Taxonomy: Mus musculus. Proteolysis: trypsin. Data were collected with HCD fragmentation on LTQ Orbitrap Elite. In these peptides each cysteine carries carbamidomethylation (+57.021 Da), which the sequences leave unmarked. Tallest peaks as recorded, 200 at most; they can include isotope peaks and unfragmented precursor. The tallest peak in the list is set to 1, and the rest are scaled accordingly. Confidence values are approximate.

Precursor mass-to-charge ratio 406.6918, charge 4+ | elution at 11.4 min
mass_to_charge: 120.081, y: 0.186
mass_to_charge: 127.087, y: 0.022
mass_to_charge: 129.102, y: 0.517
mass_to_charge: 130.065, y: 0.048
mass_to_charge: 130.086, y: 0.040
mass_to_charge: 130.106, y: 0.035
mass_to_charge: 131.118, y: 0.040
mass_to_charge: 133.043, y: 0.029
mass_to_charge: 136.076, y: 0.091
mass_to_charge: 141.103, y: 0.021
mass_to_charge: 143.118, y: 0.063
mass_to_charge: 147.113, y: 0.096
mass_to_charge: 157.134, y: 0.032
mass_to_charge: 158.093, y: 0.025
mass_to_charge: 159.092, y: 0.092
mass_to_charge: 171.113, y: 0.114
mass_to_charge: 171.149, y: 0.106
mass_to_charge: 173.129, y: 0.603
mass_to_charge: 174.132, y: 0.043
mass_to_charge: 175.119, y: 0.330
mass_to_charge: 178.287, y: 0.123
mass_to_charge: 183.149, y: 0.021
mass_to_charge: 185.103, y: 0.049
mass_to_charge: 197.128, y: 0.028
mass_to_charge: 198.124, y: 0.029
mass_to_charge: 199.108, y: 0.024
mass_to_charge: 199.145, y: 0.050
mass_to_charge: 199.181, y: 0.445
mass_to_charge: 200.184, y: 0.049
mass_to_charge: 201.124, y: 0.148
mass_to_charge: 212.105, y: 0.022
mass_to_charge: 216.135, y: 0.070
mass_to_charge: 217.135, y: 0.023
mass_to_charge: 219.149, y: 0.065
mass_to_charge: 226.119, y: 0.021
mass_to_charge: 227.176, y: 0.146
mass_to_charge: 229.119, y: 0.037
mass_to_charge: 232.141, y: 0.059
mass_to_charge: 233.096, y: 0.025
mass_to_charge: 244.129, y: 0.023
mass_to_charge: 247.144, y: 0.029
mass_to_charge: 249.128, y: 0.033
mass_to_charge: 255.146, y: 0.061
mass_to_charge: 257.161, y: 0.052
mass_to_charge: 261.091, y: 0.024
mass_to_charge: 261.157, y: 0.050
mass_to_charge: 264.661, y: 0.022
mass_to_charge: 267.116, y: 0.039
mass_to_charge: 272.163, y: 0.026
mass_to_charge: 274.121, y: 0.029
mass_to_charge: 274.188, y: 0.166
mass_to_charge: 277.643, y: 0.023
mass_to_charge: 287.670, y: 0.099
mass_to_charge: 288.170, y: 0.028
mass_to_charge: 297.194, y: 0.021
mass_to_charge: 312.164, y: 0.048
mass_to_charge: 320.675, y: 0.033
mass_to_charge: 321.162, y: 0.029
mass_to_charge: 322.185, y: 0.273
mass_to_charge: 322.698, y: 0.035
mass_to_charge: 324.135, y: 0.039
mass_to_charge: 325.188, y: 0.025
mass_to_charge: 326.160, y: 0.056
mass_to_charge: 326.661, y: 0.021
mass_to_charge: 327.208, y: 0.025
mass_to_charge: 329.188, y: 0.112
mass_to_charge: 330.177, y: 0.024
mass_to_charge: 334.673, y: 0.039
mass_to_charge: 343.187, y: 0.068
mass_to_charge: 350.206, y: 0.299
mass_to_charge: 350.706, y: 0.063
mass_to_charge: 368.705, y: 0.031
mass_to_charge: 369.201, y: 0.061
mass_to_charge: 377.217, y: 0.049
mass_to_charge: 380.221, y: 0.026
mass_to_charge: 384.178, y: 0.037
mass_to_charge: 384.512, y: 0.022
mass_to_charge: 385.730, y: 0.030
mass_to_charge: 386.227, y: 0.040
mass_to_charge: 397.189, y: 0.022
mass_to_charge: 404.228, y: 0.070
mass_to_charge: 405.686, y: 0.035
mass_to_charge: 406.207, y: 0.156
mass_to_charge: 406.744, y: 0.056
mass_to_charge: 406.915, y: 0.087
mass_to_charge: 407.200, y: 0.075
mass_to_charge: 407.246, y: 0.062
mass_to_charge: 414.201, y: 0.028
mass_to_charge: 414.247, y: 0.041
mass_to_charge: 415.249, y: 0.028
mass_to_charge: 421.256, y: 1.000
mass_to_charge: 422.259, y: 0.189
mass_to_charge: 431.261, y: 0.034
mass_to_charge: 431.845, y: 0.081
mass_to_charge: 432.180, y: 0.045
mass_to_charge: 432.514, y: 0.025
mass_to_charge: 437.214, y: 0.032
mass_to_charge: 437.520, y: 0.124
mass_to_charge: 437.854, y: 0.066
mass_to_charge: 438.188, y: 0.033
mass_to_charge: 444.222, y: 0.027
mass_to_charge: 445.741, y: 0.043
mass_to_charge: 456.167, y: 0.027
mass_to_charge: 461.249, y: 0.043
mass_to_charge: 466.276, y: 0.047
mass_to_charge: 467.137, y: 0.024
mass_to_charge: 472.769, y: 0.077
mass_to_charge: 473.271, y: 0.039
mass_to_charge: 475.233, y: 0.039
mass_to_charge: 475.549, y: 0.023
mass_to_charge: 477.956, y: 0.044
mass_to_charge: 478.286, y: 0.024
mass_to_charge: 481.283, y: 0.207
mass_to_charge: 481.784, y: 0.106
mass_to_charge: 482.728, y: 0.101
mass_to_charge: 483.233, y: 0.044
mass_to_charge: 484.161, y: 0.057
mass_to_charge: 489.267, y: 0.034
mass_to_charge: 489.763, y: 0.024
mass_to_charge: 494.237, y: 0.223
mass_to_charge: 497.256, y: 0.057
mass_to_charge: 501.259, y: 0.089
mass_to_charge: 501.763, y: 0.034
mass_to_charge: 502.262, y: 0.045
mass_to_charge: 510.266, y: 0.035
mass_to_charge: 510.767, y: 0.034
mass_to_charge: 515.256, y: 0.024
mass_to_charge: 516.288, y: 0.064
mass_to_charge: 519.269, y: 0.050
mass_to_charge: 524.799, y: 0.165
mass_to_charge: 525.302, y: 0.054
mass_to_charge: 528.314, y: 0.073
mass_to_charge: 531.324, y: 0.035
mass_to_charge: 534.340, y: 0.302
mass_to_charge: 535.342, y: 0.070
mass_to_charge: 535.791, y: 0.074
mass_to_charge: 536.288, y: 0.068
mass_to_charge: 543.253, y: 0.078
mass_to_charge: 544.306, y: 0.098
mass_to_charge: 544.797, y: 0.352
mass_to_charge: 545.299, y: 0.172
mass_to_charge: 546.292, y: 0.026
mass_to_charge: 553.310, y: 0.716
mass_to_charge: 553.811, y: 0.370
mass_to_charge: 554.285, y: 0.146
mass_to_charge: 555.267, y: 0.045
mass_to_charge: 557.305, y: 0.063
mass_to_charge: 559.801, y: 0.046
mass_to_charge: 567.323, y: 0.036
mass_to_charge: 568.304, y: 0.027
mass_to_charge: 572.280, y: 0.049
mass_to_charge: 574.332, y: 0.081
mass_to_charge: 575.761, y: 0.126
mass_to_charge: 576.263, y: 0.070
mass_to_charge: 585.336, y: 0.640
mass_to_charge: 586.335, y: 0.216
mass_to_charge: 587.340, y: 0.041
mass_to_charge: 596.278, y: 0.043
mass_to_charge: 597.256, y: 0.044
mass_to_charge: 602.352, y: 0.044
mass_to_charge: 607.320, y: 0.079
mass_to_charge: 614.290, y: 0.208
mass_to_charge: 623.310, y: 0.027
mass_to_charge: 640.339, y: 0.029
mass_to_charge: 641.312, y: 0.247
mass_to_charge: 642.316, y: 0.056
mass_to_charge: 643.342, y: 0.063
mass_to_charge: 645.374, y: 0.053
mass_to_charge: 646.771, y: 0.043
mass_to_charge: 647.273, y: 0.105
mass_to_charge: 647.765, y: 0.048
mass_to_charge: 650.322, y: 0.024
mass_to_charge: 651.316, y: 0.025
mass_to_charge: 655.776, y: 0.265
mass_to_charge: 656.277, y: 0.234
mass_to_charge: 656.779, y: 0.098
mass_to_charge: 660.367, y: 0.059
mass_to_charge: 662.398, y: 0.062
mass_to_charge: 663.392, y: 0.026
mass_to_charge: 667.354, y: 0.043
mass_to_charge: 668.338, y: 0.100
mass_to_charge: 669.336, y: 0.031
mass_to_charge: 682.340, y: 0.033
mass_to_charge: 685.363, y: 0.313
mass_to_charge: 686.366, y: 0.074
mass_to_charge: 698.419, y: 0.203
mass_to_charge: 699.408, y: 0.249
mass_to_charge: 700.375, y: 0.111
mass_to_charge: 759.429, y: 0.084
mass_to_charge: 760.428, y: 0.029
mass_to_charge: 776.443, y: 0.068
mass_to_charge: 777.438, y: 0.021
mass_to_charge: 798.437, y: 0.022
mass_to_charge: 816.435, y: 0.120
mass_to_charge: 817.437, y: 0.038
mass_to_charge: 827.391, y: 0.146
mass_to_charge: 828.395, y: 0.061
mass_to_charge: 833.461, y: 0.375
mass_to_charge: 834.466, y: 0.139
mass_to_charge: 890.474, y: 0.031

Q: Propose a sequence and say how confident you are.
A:
* SLICGEHWSGGAHGR: very strong

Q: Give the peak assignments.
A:
* 173.129 = a2
* 175.119 = y1
* 655.776 = y12 2+
* 641.312 = y7
* 656.277 = y12 2+ isotope
* 201.124 = b2
* 554.285 = y6
* 827.391 = y8
* 575.761 = y11 2+
* 437.520 = y12 3+
* 482.728 = y9 2+
* 656.779 = y12 2+ 2nd isotope
* 159.092 = imm. W
* 576.263 = y11 2+ isotope
* 437.854 = y12 3+ isotope
* 828.395 = y8 isotope
* 369.201 = y3
* 232.141 = y2
* 497.256 = y5
* 642.316 = y7 isotope
* 185.103 = y3 2+
* 483.233 = y9 2+ isotope
* 174.132 = a2 isotope
* 646.771 = y12-H2O 2+
* 384.178 = y11 3+
* 438.188 = y12 3+ 2nd isotope
* 133.043 = imm. C(cam)
* 321.162 = y7 2+
* 414.201 = y8 2+
* 158.093 = y1-NH3
* 277.643 = y6 2+
* 384.512 = y11 3+ isotope
Looks chimeric with: LGSKGNQIFVR, charge 3, m/z 406.90; its peaks: b2 171.113, y2 274.188, y3 421.256, y4 534.340, b6 557.305, y5 662.398, b7 685.363, y6 776.443, y7 833.461